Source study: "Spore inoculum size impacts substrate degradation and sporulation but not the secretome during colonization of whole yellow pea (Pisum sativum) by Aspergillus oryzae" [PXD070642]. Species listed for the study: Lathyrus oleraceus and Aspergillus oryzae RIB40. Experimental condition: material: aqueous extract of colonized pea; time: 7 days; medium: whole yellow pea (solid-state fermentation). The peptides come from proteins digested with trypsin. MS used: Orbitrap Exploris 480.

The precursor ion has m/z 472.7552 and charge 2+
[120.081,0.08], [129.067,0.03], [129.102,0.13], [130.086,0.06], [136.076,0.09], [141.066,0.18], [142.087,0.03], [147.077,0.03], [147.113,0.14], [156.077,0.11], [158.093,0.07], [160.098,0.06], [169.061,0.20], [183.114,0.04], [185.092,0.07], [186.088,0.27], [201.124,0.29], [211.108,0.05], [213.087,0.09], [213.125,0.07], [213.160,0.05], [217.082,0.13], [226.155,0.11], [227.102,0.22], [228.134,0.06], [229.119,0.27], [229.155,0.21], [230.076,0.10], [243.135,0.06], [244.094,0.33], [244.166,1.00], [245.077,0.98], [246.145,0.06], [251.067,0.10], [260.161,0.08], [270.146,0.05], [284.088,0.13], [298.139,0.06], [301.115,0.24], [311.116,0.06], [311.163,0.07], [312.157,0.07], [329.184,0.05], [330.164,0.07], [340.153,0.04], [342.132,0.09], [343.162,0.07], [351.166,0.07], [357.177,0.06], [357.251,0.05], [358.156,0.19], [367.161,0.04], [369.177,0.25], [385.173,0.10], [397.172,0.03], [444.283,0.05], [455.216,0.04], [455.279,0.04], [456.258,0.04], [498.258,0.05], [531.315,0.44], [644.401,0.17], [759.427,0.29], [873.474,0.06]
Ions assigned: 129.10 y1-H2O | 130.09 y1-NH3 | 147.11 y1 | 158.09 a2 | 169.06 b2-NH3 | 186.09 b2 | 226.16 y2-H2O | 244.17 y2 | 284.09 b3-NH3 | 301.12 b3 | 343.16 internal NDL | 357.25 y3 | 397.17 b4-NH3 | 444.28 y4 | 531.32 y5 | 644.40 y6 | 759.43 y7 | 873.47 y8
Possible sequences:
1) ANDLSSIPK | 99%
Theoretical neutral mass: 943.4975 Da | Precursor error: -1.7 ppm | Intensity explained: 40% | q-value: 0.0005 | Protein: probable leucine aminopeptidase 2 (lap2, Q2ULM2) | Protein positions: 448-456 | Organism: Aspergillus oryzae | Termini: one end was not made by the enzyme